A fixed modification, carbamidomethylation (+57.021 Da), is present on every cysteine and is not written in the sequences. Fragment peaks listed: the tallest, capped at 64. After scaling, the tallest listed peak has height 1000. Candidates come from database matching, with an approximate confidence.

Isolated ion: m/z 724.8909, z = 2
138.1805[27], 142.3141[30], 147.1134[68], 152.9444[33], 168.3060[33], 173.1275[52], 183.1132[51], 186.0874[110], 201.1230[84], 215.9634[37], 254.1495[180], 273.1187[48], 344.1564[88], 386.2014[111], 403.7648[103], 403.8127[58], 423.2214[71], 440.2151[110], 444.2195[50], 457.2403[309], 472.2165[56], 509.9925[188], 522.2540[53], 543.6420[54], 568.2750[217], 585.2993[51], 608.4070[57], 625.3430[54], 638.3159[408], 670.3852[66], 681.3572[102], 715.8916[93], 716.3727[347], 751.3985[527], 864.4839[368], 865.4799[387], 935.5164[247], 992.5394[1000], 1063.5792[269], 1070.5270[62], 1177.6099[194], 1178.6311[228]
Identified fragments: y1 = 147.1134; y3 = 423.2214; y5 = 638.3159; y6 = 751.3985; y7 = 864.4839; y8 = 935.5164; y9 = 992.5394; y10 = 1063.5792; y11 = 1177.6099; b2 = 201.1230; b4 = 386.2014; b5 = 457.2403; b7 = 585.2993; b2-H2O = 183.1132; b3-H2O = 254.1495; b5-NH3 = 440.2151; b7-NH3 = 568.2750; b8-NH3 = 681.3572; a2 = 173.1275; prec-H2O++ = 715.8916; prec-NH3++ = 716.3727; int AN = 186.0874; int SAN = 273.1187; int SANA = 344.1564; y7 M+1 = 865.4799
Possible identities:
1) LSANAGAILSQFEK, very strong
Modifications: none
Chemical formula: C64H105N17O21
Share of listed intensity explained: 82%
Source protein: Protein LZIC (LZIC, Q8WZA0)
Protein's organism: Homo sapiens

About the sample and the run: The sample was sourced from Homo sapiens. The data were collected using HCD fragmentation.